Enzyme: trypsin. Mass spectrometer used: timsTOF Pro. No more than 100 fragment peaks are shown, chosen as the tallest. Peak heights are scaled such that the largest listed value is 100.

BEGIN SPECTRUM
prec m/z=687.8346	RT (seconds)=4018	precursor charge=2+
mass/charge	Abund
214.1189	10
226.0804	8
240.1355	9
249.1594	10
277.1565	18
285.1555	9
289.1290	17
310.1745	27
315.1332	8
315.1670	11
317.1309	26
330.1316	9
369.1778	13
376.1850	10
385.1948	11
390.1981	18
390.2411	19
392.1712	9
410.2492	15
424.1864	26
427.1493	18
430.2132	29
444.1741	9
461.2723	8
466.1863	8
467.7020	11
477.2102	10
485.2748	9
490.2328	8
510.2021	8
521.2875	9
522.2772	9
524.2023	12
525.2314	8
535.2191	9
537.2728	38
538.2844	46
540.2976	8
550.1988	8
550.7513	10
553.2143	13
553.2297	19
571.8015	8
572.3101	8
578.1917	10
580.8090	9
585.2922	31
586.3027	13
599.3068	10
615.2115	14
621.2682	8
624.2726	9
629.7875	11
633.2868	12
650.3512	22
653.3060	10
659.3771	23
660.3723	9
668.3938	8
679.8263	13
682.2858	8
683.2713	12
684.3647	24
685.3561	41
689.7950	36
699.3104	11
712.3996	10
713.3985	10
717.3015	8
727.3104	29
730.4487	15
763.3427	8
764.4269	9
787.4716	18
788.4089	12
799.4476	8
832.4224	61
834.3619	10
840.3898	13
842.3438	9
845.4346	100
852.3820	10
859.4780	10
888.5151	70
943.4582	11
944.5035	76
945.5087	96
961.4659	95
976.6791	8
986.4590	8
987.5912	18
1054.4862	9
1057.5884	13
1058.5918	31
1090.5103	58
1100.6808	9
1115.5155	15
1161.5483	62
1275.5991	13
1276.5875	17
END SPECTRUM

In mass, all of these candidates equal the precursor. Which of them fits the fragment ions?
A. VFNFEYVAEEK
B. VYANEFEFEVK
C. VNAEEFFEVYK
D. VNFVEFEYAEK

Selected: C, VNAEEFFEVYK. Matched fragment ions of the b and y series: 1 for A, 1 for B, 10 for C and 3 for D.

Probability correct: 99%
Matched peaks: y(2) 310.1745, y(4) 538.2844, y(5) 685.3561, y(6) 832.4224, y(7) 961.4659, y(8) 1090.5103, y(9) 1161.5483, y(10) 1275.5991, b(2) 214.1189, b(3) 285.1555, y(7)-H2O 943.4582, y(10)-NH3++ 629.7875, b(5)-H2O 525.2314, AEE internal 330.1316, FEV internal 376.1850, EFF internal 424.1864, NAEE internal 444.1741, EEFF internal 553.2297